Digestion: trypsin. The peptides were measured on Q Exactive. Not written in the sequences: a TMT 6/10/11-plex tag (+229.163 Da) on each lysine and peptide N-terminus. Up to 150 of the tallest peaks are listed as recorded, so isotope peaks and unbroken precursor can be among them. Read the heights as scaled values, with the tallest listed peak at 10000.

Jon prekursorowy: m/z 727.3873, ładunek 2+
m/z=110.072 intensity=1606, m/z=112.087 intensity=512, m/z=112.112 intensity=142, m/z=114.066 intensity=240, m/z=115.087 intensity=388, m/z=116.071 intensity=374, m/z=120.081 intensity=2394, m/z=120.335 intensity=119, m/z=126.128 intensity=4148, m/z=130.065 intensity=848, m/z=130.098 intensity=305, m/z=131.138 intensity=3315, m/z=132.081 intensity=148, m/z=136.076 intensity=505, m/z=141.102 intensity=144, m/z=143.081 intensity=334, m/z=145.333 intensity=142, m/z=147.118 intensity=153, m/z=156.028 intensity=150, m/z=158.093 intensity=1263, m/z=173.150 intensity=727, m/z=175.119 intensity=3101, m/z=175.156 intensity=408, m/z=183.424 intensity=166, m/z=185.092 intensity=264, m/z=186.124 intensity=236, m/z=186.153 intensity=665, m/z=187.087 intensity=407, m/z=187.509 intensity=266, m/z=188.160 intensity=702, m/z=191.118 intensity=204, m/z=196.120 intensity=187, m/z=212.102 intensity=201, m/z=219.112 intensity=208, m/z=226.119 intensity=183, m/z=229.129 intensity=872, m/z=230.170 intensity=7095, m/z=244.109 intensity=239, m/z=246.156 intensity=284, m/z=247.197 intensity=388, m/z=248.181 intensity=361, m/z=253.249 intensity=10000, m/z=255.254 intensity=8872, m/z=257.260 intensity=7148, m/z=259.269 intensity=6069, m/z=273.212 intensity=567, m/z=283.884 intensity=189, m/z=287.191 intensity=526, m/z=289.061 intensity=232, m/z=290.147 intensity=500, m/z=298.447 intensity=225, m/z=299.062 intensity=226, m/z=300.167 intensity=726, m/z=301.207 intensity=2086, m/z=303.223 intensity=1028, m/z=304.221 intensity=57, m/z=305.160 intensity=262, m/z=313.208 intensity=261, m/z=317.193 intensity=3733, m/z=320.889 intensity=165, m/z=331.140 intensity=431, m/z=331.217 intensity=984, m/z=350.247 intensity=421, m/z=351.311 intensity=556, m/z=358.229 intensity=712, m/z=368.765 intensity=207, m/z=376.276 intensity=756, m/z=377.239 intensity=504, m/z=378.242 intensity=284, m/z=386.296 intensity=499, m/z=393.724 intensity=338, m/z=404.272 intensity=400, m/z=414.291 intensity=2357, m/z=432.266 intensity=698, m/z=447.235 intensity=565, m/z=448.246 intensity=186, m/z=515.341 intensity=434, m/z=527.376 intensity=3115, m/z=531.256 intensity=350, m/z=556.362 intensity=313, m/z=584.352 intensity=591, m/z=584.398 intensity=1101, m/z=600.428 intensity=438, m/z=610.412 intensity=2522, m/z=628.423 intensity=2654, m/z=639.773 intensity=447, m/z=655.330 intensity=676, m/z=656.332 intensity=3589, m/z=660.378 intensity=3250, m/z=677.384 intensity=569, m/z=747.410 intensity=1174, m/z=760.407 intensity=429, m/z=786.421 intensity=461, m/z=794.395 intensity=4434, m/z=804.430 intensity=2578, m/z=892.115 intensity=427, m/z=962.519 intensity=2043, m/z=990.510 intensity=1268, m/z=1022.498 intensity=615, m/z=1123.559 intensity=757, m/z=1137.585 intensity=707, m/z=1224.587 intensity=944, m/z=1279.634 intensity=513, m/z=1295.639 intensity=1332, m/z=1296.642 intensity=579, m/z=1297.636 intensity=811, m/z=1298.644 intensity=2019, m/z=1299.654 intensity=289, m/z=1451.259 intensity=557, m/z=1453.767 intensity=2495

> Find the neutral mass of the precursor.
1452.760 Da, where the mass equals 2 times (m/z − 1.00728).

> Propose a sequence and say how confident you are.
TTLDSGWFAAR
Confidence: near certain, 99%
Competing matches: -

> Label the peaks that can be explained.
230.170 is intact tag, 794.395 is y7, 126.128 is reporter ion, 317.193 is y3, 131.138 is reporter ion, 660.378 is b4, 175.119 is y1, 804.430 is b6, 1453.767 is prec, 120.081 is imm F, 962.519 is a7, 990.510 is b7, 158.093 is y1-NH3, 747.410 is b5, 303.223 is a1, 331.217 is b1, 229.129 is y2-NH3, 1123.559 is y10, 300.167 is y3-NH3, 1137.585 is b8, 432.266 is b2, 1022.498 is y9, 447.235 is y4-NH3, 112.087 is imm R-NH3, 786.421 is b6-H2O, 331.140 is int. SGW, 404.272 is a2, 246.156 is y2